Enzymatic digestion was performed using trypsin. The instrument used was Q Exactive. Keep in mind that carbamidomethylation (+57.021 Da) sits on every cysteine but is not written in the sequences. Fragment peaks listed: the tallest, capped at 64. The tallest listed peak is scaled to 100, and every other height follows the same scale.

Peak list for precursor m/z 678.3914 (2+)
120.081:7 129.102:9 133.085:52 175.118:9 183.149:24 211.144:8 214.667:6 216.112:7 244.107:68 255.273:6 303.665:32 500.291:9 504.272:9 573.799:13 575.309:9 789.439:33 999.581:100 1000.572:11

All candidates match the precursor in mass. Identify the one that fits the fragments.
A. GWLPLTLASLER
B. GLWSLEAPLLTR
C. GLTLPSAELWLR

Candidate A: GWLPLTLASLER. b and y ions that find a matching peak: 7 for A, 3 for B and 1 for C.

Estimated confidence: 0.99
Fragment annotation: y1 at 175.118, int. LP-CO at 183.149, int. LP at 211.144, a2 at 216.112, b2 at 244.107, y9^2 at 500.291, y4 at 504.272, y5 at 575.309, y7 at 789.439, y9 at 999.581